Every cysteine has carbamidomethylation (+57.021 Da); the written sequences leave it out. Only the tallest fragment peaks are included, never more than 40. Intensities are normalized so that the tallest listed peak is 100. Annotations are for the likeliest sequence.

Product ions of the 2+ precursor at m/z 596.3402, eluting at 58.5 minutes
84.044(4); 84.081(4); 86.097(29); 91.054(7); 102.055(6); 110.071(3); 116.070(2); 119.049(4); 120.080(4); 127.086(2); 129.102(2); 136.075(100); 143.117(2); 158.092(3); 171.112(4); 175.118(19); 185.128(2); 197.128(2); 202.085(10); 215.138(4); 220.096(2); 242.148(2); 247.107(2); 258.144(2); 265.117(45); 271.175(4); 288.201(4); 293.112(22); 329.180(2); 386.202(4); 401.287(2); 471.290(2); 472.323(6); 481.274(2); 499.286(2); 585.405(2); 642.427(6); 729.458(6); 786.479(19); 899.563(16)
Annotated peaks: {"imm. Y": 136.075, "a(2)": 265.117, "imm. L/I": 86.097, "b(2)": 293.112, "y(8)": 786.479, "y(1)": 175.118, "y(9)": 899.563, "y(4)": 472.323, "imm. E": 102.055, "y(7)": 729.458, "y(6)": 642.427, "y(2)-NH3": 271.175, "imm. E-H2O": 84.044, "y(2)": 288.201, "internal-LG": 171.112, "y(1)-NH3": 158.092, "y(3)": 401.287, "internal-LGS": 258.144, "internal-GLA": 242.148, "y(5)": 585.405, "internal-SGLA": 329.180, "internal-LA": 185.128, "internal-LG-CO": 143.117}
Likeliest peptide: YELGSGLAILR
Match probability: 0.99
Modifications: none | Precursor error: -0.1 ppm | Matched intensity: 84% | From protein: Basement membrane-specific heparan sulfate proteoglycan core protein isoform X1 (HSPG2, A0ABM5EDP3) | Residues: 4016-4026 | Taxon: Vicugna pacos | Neutral mass: 1190.666 Da | Order not fixed by the main ion series: Y1-E2

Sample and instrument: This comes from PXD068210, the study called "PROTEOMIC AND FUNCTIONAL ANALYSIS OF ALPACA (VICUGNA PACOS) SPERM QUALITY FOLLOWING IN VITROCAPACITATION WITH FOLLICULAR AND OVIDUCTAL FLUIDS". This sample is of Vicugna pacos origin. The sample: material: follicular fluid; time: preovulatory (7-9 mm follicles). Digestion: trypsin. The peptide ions were fragmented by HCD; the mass spectrometer was Q Exactive.